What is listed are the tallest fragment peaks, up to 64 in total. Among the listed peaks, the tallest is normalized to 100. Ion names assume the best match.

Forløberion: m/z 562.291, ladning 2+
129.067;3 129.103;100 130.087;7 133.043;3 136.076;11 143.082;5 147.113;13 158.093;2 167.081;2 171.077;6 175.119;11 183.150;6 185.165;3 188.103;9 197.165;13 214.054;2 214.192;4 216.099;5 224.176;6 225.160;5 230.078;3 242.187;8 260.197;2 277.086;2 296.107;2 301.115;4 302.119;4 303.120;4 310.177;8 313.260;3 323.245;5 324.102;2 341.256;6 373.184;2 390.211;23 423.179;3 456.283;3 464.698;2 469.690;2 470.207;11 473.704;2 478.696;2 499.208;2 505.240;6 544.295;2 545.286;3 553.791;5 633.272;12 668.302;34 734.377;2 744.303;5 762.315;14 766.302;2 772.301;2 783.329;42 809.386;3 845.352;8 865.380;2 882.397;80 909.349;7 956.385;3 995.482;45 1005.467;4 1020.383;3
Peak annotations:
mz,ion
175.119,y1 +R
390.211,y3 +SQ
505.240,y4 +D
668.302,y5 +Y
783.329,y6 +D
882.397,y7 +V
995.482,y8 +L
242.187,b2 +KL
341.256,b3 +V
456.283,b4 +D
310.177,b5++ +Y
734.377,b6 +D
158.093,y1-NH3
373.184,y3-NH3
766.302,y6-NH3
224.176,b2-H2O
225.160,b2-NH3
323.245,b3-H2O
214.192,a2
313.260,a3
136.076,imm Y
Putative IDs:
* KLVDYDSQR (0.99)
Chemical formula: C48H78N14O17; Calculated mass: 1122.5669 Da; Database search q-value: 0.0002
Another precursor seems to contribute: NTM[Oxidation]EYC[Carbamidomethyl]YK (2+, m/z 562.72): y1 147.113, b2 216.099, y3 470.207, y4 633.272, y5 762.315, y6 909.349

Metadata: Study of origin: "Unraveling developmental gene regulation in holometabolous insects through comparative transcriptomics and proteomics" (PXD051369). The sample material stems from Bombyx mori. Sample conditions: material: whole animal; time: pupa, day 3 post-pupation; stage: pupa. Enzymatic digestion was performed using trypsin. For these measurements the instrument was Orbitrap Exploris 480 and fragmentation was done by HCD.